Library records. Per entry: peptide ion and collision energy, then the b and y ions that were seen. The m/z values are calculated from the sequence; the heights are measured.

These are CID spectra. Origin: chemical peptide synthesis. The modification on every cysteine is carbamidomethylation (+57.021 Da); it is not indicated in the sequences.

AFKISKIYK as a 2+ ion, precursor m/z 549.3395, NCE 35
```text
m/z 219.113 I 5.00 "b2"
m/z 276.181 I 5.00 "y4++"
m/z 310.176 I 17.00 "y2"
m/z 347.208 I 8.00 "b3"
m/z 376.239 I 2.00 "y6++"
m/z 423.260 I 18.99 "y3"
m/z 440.287 I 91.02 "y7++"
m/z 460.292 I 39.99 "b4"
m/z 476.287 I 4.00 "b8++"
m/z 513.821 I 28.00 "y8++"
m/z 638.387 I 68.02 "y5"
m/z 675.419 I 7.00 "b6"
m/z 751.471 I 100.00 "y6"
m/z 788.503 I 17.00 "b7"
m/z 879.566 I 31.01 "y7"
m/z 951.566 I 20.00 "b8"
```

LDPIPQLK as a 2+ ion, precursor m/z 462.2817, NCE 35
```text
m/z 229.118 I 11.00 "b2"
m/z 348.226 I 100.00 "y6++"
m/z 439.255 I 2.00 "b4"
m/z 485.308 I 6.00 "y4"
m/z 695.445 I 25.00 "y6"
```

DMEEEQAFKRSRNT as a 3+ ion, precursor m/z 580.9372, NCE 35
```text
m/z 247.075 I 8.00 "b2"
m/z 376.117 I 4.00 "b3"
m/z 381.222 I 1.00 "y6++"
m/z 454.757 I 6.00 "y7++"
m/z 477.242 I 1.00 "y4"
m/z 505.160 I 2.00 "b4"
m/z 554.734 I 24.00 "b9++"
m/z 618.826 I 24.00 "y10++"
m/z 633.343 I 2.00 "y5"
m/z 634.202 I 1.00 "b5"
m/z 683.347 I 50.98 "y11++"
m/z 747.868 I 100.00 "y12++"
m/z 813.389 I 1.00 "y13++"
```

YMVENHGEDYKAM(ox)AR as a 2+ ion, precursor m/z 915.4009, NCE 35
```text
m/z 464.229 I 12.50 "y4"
m/z 592.324 I 12.50 "y5"
m/z 597.272 I 12.50 "y10++"
m/z 637.265 I 12.50 "b5"
m/z 654.294 I 25.00 "y11++"
m/z 718.815 I 25.00 "y12++"
m/z 755.387 I 81.25 "y6"
m/z 768.349 I 50.00 "y13++"
m/z 774.324 I 37.50 "b6"
m/z 831.345 I 12.50 "b7"
m/z 833.869 I 6.25 "y14++"
m/z 870.414 I 25.00 "y7"
m/z 960.388 I 18.75 "b8"
m/z 999.456 I 12.50 "y8"
m/z 1056.478 I 75.00 "y9"
m/z 1075.415 I 100.00 "b9"
m/z 1193.537 I 37.50 "y10"
m/z 1238.478 I 18.75 "b10"
m/z 1307.580 I 18.75 "y11"
m/z 1366.573 I 18.75 "b11"
m/z 1436.622 I 6.25 "y12"
```

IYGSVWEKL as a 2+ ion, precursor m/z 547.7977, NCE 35
```text
m/z 260.197 I 6.00 "y2"
m/z 277.155 I 23.00 "b2"
m/z 334.176 I 3.00 "b3"
m/z 389.239 I 4.00 "y3"
m/z 421.208 I 2.00 "b4"
m/z 482.250 I 6.00 "b8++"
m/z 491.256 I 7.00 "y8++"
m/z 520.277 I 6.00 "b5"
m/z 575.319 I 15.00 "y4"
m/z 674.387 I 6.00 "y5"
m/z 706.356 I 2.00 "b6"
m/z 761.419 I 5.00 "y6"
m/z 818.441 I 100.00 "y7"
m/z 835.398 I 9.00 "b7"
m/z 963.493 I 7.00 "b8"
m/z 981.504 I 14.00 "y8"
```

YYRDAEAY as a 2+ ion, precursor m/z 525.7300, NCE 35
```text
m/z 182.081 I 46.00 "y1"
m/z 253.118 I 24.00 "y2"
m/z 299.635 I 9.00 "b4++"
m/z 327.134 I 6.00 "b2"
m/z 382.161 I 2.00 "y3"
m/z 399.674 I 2.00 "b6++"
m/z 435.193 I 52.98 "b7++"
m/z 444.198 I 42.99 "y7++"
m/z 453.198 I 3.00 "y4"
m/z 483.235 I 6.00 "b3"
m/z 568.225 I 1.00 "y5"
m/z 598.262 I 2.00 "b4"
m/z 669.299 I 7.00 "b5"
m/z 724.326 I 15.00 "y6"
m/z 798.342 I 46.00 "b6"
m/z 869.379 I 100.00 "b7"
m/z 887.389 I 3.00 "y7"
```

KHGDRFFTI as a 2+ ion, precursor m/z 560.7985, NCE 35
```text
m/z 438.210 I 1.00 "b4"
m/z 444.727 I 2.00 "b7++"
m/z 495.251 I 6.00 "b8++"
m/z 496.751 I 100.00 "y8++"
m/z 683.388 I 2.00 "y5"
m/z 798.414 I 1.00 "y6"
m/z 855.436 I 12.00 "y7"
m/z 992.495 I 8.00 "y8"
```

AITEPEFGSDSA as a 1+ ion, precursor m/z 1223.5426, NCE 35
```text
m/z 583.236 I 9.00 "y6"
m/z 641.314 I 5.00 "b6"
m/z 712.278 I 1.00 "y7"
m/z 788.383 I 11.00 "b7"
m/z 809.331 I 100.00 "y8"
m/z 845.404 I 8.00 "b8"
m/z 932.436 I 12.00 "b9"
m/z 938.374 I 9.00 "y9"
m/z 1039.422 I 16.00 "y10"
m/z 1047.463 I 18.01 "b10"
m/z 1134.495 I 20.00 "b11"
```

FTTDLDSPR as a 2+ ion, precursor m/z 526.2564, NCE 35
```text
m/z 175.119 I 2.00 "y1"
m/z 249.123 I 25.00 "b2"
m/z 272.172 I 7.00 "y2"
m/z 351.674 I 1.00 "y6++"
m/z 359.204 I 24.00 "y3"
m/z 402.198 I 9.00 "y7++"
m/z 452.722 I 4.00 "y8++"
m/z 465.198 I 8.00 "b4"
m/z 474.231 I 37.01 "y4"
m/z 578.282 I 13.00 "b5"
m/z 587.315 I 18.01 "y5"
m/z 693.309 I 14.00 "b6"
m/z 702.342 I 21.00 "y6"
m/z 780.341 I 4.00 "b7"
m/z 803.389 I 100.00 "y7"
m/z 904.437 I 7.00 "y8"
```